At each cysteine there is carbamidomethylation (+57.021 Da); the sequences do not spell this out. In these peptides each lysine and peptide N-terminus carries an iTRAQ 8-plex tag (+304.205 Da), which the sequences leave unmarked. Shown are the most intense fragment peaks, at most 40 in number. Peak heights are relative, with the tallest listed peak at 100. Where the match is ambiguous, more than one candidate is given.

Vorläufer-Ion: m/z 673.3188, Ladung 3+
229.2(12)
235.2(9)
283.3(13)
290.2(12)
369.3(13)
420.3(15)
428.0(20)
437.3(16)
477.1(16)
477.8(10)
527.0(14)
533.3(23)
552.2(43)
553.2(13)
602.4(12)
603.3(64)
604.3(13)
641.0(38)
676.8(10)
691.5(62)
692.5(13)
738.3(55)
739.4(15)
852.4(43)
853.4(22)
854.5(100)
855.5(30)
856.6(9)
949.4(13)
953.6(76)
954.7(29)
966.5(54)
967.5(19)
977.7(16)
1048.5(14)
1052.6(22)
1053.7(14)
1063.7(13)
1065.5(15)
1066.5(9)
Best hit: DLSAYVVNNADDM[+15.9949]DR
Match confidence: 99%
PTMs: oxidation on M13 | Formula: C76[13C]7H132N23[15N]O32S | Calculated monoisotopic mass: 2016.9365 Da | Precursor mass error: -1.0 ppm | Share of listed intensity explained: 79% | Neutral mass: 2016.935 Da | Order taken from the database: L2-A4, D14-R15
Annotation: 290.2 (y2) | 420.3 (b1) | 437.3 (y3) | 527.0 (b7++) | 533.3 (y9++ or b2) | 552.2 (y4) | 553.2 (y4 13C) | 602.4 (b3-H2O) | 641.0 (b9++) | 676.8 (b10++) | 691.5 (b4) | 692.5 (b4 13C) | 738.3 (y6) | 739.4 (y6 13C) | 852.4 (y7) | 853.4 (y7 13C) | 854.5 (b5) | 855.5 (b5 13C) | 949.4 (y8-NH3) | 953.6 (b6) | 954.7 (b6 13C) | 966.5 (y8) | 967.5 (y8 13C) | 1048.5 (y9-NH3) | 1052.6 (b7) | 1053.7 (b7 13C) | 1065.5 (y9) | 1066.5 (y9 13C)

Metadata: In terms of species, the sample is from Rattus rattus. Recorded for this sample: material: INS-1E insulinoma cells; strain: INS-1E. Digest: trypsin. For these measurements the instrument was LTQ Orbitrap Velos and fragmentation was done by CID. Low-resolution MS/MS; allow 0.5 m/z on fragment masses.